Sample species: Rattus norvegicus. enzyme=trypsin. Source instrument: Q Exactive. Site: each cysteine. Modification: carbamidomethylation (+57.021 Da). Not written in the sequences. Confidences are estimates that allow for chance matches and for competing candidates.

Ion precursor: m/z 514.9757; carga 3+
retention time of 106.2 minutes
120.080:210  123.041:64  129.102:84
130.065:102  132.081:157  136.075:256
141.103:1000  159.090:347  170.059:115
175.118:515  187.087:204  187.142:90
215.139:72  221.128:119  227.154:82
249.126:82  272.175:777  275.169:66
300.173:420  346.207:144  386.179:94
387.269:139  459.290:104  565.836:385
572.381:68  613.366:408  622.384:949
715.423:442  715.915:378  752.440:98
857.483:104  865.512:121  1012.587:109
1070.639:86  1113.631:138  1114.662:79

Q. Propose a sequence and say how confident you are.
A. IWITFLRPELVR (prob. 99%)

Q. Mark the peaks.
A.
622.384 y10(2+)
272.175 a2
175.118 y1
715.423 y11(2+)
300.173 b2
613.366 y5
565.836 y9(2+)
159.090 immonium W
120.080 immonium F
387.269 y3
1113.631 y9-NH3
865.512 y7-NH3
1012.587 y8-NH3
752.440 y6-NH3
187.142 int IT-CO
215.139 int IT
Another precursor seems to contribute: TFHIFYYLIAGAK (3+, m/z 515.28): y3 275.169, y4 346.207, b3 386.179, y5 459.290